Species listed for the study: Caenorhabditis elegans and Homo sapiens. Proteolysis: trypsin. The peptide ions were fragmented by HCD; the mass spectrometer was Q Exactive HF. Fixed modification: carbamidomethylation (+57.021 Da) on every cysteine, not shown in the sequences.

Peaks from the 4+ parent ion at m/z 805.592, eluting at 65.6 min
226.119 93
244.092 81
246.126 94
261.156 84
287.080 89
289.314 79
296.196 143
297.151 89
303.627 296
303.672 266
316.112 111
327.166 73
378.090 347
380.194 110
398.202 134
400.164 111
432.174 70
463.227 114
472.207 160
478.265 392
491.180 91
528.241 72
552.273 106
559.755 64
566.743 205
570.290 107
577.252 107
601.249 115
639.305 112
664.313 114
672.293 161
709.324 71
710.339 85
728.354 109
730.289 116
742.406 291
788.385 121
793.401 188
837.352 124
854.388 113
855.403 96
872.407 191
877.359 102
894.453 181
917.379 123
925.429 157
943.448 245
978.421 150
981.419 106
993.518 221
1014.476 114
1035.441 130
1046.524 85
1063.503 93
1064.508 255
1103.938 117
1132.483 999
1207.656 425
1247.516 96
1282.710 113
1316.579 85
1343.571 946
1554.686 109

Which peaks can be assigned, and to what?
472.207 y3 +CHR; 601.249 y4 +E; 730.289 y5 +E; 877.359 y6 +F; 978.421 y7 +T; 1035.441 y8 +G; 1132.483 y9 +P; 566.743 y9(2+); 1343.571 y11 +PN; 672.293 y11(2+); 837.352 y14(2+) +GCL; 917.379 y15(2+) +C; 981.419 y17(2+) +GA; 327.166 b4; 398.202 b5 +A; 570.290 b7 +TA; 728.354 b9 +SA; 872.407 b11 +SG; 943.448 b12 +A; 1014.476 b13 +A; 380.194 b5-H2O; 552.273 b7-H2O; 639.305 b8-H2O; 710.339 b9-H2O; 854.388 b11-H2O; 925.429 b12-H2O; 226.119 internal PGA; 244.092 internal DGA; 316.112 internal AED; 378.090 internal CGC

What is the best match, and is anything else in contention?
TPGAATASASGAAEDGACGCLPNPGTFEECHR [high]

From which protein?
Mitochondrial import receptor subunit TOM40 homolog (TOMM40, O96008, Homo sapiens), residues 57 to 88.

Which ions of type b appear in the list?
b4, b5, b7, b9, b11, b12 and b13.